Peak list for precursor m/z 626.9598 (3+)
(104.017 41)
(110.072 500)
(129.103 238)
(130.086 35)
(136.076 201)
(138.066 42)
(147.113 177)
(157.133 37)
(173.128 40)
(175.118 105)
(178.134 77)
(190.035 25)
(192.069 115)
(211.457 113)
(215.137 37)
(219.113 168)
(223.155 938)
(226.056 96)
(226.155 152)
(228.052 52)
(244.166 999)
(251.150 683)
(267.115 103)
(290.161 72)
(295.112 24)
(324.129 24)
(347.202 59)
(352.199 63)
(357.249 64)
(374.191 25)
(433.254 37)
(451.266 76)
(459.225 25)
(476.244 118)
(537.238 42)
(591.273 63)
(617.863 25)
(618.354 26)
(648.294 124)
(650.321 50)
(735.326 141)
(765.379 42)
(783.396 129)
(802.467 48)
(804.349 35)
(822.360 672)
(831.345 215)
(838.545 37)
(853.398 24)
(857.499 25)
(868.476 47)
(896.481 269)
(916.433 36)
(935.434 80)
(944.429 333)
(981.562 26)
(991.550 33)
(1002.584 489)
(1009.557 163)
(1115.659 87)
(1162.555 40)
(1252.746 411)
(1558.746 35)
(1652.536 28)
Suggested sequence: YMGEHVNIISSGDETAR [99%]
Elemental formula: C78H123N23O29S | Monoisotopic mass: 1877.8578 Da | Intensity explained: 31% | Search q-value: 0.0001 | Protein's organism: Bacillus subtilis
Assigned peaks:
| m/z | ion |
|---|---|
| 110.072 | immonium H |
| 136.076 | immonium Y |
| 175.118 | y1+ |
| 267.115 | a2+ |
| 295.112 | b2+ |
| 324.129 | GEH internal |
| 347.202 | y3+ |
| 459.225 | y4-NH3+ |
| 476.244 | y4+ |
| 591.273 | y5+ |
| 648.294 | y6+ |
| 735.326 | y7+ |
| 804.349 | y8-H2O+ |
| 822.360 | y8+ |
| 831.345 | b7+ |
| 916.433 | a8+ |
| 935.434 | y9+ |
| 944.429 | b8+ |
| 1162.555 | y11+ |

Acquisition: The biological source of the sample is Bacillus subtilis subsp. subtilis str. 168. The sample: strain: 168. Enzymatic digestion was performed using trypsin. Acquired on Q Exactive.